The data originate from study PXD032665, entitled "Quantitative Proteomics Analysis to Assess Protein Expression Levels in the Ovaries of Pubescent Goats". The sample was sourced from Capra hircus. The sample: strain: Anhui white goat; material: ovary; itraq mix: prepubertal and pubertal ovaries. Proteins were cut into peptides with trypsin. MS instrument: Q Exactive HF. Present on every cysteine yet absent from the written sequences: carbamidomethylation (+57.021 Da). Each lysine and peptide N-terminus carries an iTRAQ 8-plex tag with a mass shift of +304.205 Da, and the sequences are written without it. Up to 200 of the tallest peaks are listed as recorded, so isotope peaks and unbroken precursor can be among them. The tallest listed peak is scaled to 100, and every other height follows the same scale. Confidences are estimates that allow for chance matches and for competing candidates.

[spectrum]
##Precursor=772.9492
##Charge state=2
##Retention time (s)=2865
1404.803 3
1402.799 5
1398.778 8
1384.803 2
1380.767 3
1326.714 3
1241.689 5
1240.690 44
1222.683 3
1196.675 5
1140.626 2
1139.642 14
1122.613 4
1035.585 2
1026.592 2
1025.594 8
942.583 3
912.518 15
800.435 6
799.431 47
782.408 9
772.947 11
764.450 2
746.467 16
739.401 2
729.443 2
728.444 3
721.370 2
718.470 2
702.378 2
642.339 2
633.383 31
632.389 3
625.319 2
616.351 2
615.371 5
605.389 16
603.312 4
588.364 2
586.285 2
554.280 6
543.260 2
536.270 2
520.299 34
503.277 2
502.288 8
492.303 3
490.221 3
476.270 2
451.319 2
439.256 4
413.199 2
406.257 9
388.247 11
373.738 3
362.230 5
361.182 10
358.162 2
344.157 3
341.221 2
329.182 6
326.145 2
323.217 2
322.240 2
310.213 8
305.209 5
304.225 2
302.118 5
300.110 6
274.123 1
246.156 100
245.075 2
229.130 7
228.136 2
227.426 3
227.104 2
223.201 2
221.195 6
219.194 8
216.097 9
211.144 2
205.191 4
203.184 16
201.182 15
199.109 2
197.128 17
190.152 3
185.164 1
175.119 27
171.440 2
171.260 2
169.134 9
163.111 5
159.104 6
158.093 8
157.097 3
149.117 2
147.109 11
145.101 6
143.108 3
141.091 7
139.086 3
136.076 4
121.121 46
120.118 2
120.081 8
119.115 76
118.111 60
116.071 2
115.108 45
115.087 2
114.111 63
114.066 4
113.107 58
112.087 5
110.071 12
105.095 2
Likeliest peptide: TNIIPVIEDAR (0.95)
PTMs: only the fixed ones | Chemical formula: C61[13C]7H117N18[15N]O21 | Calculated mass: 1543.8877 Da | Error: -2.5 ppm | Intensity explained: 73% | Bond coverage: 10 of 10 | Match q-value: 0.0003 | Neutral mass: 1543.884 Da | Stretches of unproven order: none
Fragment ions:
112.087	R-NH3 immonium
113.107	tag reporter
114.111	tag reporter
115.108	tag reporter
118.111	tag reporter
119.115	tag reporter
120.118	tag reporter
121.121	tag reporter
158.093	y1-NH3+
169.134	internal PV-CO
175.119	y1+
197.128	internal PV
211.144	internal IP
229.130	y2-NH3+
245.075	internal ED
246.156	y2+
305.209	whole tag
310.213	internal IPV
344.157	y3-NH3+
358.162	internal IED
361.182	y3+
406.257	b1+
439.256	internal PVIE
490.221	y4+
492.303	a2+
502.288	b2-H2O+
503.277	b2-NH3+
520.299	b2+
554.280	internal PVIED
586.285	y5-NH3+
603.312	y5+
605.389	a3+
615.371	b3-H2O+
616.351	b3-NH3+
625.319	internal PVIEDA
633.383	b3+
702.378	y6+
718.470	a4+
728.444	b4-H2O+
729.443	b4-H2O+ 13C
746.467	b4+
764.450	precursor-NH3++
772.947	precursor++
782.408	y7-NH3+
799.431	y7+
800.435	y7+ 13C
912.518	y8+
942.583	b6+
1025.594	y9+
1026.592	y9+ 13C
1122.613	y10-NH3+
1139.642	y10+